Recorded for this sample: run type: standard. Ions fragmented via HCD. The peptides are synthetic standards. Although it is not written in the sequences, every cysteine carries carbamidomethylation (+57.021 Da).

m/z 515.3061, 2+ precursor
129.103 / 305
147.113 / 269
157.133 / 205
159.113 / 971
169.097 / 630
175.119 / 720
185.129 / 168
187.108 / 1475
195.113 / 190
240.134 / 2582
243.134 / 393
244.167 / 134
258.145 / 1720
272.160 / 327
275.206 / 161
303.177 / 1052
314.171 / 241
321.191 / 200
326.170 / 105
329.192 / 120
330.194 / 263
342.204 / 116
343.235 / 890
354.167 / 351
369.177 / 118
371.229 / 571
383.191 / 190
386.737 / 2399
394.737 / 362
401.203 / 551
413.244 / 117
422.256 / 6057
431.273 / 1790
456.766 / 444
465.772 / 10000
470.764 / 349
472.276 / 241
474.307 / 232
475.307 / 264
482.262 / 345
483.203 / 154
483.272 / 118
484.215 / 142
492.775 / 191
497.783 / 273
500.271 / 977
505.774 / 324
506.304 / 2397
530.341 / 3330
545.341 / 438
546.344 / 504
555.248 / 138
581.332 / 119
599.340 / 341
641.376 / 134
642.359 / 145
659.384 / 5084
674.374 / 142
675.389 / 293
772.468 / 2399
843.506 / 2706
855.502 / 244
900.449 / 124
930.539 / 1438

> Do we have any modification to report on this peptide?
The answer is no.

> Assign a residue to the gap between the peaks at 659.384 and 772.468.
The gap equals 113.084 and corresponds to leucine or isoleucine (L/I), which has a residue mass of 113.084.

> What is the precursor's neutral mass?
1028.598 Da, where the mass equals 2 times (m/z − 1.00728).

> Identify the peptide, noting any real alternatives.
VSALEVKQR, 99%

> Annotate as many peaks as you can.
157.133 internal AL-CO | 159.113 a2 | 169.097 b2-H2O | 175.119 y1 | 185.129 internal AL | 187.108 b2 | 240.134 b3-H2O | 243.134 internal LE | 258.145 b3 | 272.160 internal SAL | 303.177 y2 | 314.171 internal ALE | 321.191 y5-H2O^2 | 330.194 y5^2 | 342.204 internal LEV | 343.235 a4 | 371.229 b4 | 386.737 y6^2 | 401.203 internal SALE | 422.256 y7^2 | 431.273 y3 | 456.766 y8-H2O^2 | 465.772 y8^2 | 472.276 a5 | 482.262 b5-H2O | 500.271 b5 | 506.304 parent-H2O^2 | 530.341 y4 | 581.332 b6-H2O | 599.340 b6 | 641.376 y5-H2O | 642.359 y5-NH3 | 659.384 y5 | 772.468 y6 | 843.506 y7 | 855.502 b8 | 930.539 y8

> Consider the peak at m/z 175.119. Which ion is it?
Peak at m/z 175.119, assigned y1: the last residue (R), charge 1+.

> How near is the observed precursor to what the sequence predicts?
With a calculated m/z of 515.3062, the error comes to -0.2 ppm.

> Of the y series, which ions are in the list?
y1, y2, y3, y4, y5, y6, y7 and y8.